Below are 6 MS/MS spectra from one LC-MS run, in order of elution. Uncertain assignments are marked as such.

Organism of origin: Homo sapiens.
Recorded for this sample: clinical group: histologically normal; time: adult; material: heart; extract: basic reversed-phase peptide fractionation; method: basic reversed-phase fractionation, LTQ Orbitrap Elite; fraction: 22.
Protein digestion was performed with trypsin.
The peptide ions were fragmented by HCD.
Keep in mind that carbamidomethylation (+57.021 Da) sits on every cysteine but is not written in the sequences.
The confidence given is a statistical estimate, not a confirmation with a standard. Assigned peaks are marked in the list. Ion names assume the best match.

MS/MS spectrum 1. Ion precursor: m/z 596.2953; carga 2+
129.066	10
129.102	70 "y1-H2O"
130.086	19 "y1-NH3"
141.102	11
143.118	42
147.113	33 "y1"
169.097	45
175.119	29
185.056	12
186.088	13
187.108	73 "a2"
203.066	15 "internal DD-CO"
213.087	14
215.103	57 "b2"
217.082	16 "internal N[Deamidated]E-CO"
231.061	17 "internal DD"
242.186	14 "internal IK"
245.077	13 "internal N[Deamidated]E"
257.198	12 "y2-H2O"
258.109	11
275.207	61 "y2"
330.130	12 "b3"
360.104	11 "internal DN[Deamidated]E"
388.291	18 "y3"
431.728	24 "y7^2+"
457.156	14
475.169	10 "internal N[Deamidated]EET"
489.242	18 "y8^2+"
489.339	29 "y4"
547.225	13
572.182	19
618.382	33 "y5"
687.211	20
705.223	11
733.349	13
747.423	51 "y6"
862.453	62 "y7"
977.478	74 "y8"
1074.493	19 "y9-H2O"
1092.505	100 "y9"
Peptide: VDDN[Deamidated]EETIKK
P(correct): 0.90
Alternative assignments: none in contention
Precursor error: +7.9 ppm
Backbone bonds with an ion: 9 of 9
Neutral mass: 1190.576 Da
Order taken from the database: none

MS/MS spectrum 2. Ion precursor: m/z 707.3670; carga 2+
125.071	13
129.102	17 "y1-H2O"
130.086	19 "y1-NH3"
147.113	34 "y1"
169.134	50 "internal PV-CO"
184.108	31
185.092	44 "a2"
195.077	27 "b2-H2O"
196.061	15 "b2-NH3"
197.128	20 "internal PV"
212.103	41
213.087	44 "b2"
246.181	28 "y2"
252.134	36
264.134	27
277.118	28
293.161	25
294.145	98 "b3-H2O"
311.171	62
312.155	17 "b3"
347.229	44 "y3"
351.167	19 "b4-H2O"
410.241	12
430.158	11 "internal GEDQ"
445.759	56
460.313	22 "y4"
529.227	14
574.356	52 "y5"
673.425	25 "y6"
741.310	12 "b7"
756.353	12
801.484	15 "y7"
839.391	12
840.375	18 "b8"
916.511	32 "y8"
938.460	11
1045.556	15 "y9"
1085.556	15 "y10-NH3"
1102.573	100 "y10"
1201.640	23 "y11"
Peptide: N[Deamidated]PVGEDQVNLTVK
P(correct): 0.80
Alternative assignments: NPVGEDQVNLTVK via the M+1 peak, 0.20
Either deamidation, or the instrument picked a heavier isotope.
Neutral mass: 1412.719 Da

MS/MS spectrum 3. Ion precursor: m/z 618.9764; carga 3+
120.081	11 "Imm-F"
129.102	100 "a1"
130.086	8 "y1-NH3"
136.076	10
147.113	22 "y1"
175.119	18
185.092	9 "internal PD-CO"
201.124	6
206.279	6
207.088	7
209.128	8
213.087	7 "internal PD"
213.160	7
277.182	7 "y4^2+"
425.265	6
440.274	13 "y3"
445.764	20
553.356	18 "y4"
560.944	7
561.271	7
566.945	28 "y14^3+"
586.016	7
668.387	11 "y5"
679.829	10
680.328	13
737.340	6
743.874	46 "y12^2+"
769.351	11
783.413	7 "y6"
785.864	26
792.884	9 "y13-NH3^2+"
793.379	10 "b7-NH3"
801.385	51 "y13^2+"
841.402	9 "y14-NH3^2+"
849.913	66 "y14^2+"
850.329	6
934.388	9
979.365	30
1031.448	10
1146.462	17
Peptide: [Carbamyl]-IPDGERVDFDDIHRK
P(correct): 0.99
Alternative assignments: none in contention
Precursor error: +2.9 ppm
Backbone bonds with an ion: 8 of 14
Neutral mass: 1853.907 Da
Order taken from the database: G4-F9, H13-R14

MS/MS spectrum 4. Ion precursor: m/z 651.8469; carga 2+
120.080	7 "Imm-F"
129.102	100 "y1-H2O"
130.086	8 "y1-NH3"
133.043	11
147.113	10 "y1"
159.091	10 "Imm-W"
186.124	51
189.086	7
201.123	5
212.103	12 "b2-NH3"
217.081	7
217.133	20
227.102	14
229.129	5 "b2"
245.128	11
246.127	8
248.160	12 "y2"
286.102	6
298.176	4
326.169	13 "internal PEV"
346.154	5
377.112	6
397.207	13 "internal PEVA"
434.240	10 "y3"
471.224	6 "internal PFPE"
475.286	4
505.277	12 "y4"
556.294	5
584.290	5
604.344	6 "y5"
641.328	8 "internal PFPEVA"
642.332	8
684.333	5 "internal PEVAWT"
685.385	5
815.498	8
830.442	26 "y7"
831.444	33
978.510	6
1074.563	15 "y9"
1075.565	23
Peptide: [Carbamyl]-GKPFPEVAWTK
P(correct): 0.99
Alternative assignments: none in contention
Precursor error: +1.9 ppm
Backbone bonds with an ion: 7 of 10
Neutral mass: 1301.679 Da
Order taken from the database: G1-K2, P3-F4, P5-E6

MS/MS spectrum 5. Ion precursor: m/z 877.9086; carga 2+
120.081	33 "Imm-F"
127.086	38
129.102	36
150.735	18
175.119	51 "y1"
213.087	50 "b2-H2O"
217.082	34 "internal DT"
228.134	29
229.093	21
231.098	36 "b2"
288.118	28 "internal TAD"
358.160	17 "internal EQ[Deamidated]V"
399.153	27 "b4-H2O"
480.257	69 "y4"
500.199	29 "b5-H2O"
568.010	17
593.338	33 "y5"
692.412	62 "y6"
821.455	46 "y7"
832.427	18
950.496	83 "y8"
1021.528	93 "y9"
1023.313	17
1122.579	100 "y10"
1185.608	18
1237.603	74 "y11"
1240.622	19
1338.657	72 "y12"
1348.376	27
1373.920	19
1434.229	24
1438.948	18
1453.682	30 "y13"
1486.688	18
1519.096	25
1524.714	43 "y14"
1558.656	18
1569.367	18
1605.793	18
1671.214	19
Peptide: ETADTDTAEQ[Deamidated]VIASFR
P(correct): 0.99
Alternative assignments: none in contention
Precursor error: +1.1 ppm
Backbone bonds with an ion: 12 of 15
Neutral mass: 1753.803 Da
Order taken from the database: E1-T2, A13-F15

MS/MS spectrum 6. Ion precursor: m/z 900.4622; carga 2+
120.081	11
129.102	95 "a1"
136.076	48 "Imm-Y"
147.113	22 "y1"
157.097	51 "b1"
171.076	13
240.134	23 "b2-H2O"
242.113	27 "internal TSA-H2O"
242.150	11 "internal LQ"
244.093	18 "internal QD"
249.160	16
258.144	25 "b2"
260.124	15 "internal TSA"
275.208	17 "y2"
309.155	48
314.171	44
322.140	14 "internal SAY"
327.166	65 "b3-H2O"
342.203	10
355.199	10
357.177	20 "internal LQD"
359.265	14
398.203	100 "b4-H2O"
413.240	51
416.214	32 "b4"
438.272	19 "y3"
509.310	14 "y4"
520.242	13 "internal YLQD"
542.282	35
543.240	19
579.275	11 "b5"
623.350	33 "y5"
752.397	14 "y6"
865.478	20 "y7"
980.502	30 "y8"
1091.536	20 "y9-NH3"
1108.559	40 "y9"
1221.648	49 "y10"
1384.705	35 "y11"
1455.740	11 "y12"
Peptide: [Carbamyl]-ITSAYLQDIENAYKK
P(correct): 0.99
Alternative assignments: none in contention
Precursor error: -0.2 ppm
Backbone bonds with an ion: 14 of 14
Neutral mass: 1798.910 Da
Order taken from the database: none